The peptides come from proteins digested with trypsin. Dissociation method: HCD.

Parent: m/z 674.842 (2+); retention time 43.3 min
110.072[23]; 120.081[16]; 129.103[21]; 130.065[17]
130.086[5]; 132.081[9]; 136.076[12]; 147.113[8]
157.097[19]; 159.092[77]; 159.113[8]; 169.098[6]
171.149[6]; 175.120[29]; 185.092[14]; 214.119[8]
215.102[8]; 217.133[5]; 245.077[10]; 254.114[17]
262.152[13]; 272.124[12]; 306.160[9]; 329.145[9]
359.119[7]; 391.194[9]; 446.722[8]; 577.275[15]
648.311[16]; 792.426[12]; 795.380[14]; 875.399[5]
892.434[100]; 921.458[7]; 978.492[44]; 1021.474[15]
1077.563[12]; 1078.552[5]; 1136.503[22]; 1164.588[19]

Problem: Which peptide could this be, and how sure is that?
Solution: SPSVGEFELVER
Est. probability: 99%

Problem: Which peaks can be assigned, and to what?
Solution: y1 175.12, y6 792.43, y8 978.49, y9 1077.56, y10 1164.59, b2 185.09, b3 272.12, b3-H2O 254.11, a2 157.10, F immonium 120.08
Likely interfering peptide: GGVDEPFAWESR, charge 2, m/z 675.31; its peaks: b3 214.12, y2 262.15, b4 329.15, y3 391.19, y4 577.28, y5 648.31, y6 795.38, y7 892.43, y8 1021.47, y9 1136.50